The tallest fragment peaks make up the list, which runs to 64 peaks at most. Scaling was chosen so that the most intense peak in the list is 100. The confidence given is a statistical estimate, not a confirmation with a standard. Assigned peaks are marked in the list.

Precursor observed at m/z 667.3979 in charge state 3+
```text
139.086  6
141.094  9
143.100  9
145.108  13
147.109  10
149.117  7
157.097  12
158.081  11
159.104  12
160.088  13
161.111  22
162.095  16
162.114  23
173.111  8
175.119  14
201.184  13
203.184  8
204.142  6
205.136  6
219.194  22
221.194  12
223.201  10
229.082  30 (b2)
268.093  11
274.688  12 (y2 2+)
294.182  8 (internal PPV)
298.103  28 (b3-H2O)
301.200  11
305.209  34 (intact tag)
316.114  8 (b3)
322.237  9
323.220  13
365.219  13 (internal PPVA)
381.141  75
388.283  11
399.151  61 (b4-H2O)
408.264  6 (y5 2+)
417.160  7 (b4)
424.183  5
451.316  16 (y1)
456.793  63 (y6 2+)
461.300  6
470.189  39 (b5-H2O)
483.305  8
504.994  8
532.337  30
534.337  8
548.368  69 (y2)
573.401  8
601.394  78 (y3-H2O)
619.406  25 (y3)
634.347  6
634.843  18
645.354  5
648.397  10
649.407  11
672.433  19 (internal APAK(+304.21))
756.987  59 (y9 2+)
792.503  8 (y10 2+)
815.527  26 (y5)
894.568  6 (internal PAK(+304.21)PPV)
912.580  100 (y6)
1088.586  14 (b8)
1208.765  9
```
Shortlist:
  (+42.01)-ADSTAPAK(+304.21)PPVAPK(+304.21) [90%]
Mods: acetylation on the N-terminus, an iTRAQ 8-plex tag on K8 and an iTRAQ 8-plex tag on K14 | Formula: C76[13C]14H150N22[15N]2O26 | Calculated monoisotopic mass: 1999.1564 Da | Mass error: +7.8 ppm | Matched intensity: 58% | Backbone bonds with an ion: 9 of 13 | Source protein: 26S proteasome regulatory subunit Rpn7 N-terminal domain-containing protein (PTTT1_LOCUS26350, A0A8J9X5J5) | Measured neutral mass: 1999.172 Da | Stretches of unproven order: A1-D2, P6-K8, P10-V11

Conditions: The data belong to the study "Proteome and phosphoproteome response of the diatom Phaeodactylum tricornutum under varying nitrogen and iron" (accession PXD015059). The analysed material came from Phaeodactylum tricornutum. The sample: material: cells. Protease for the digest: trypsin. Spectrometer: LTQ Orbitrap Velos.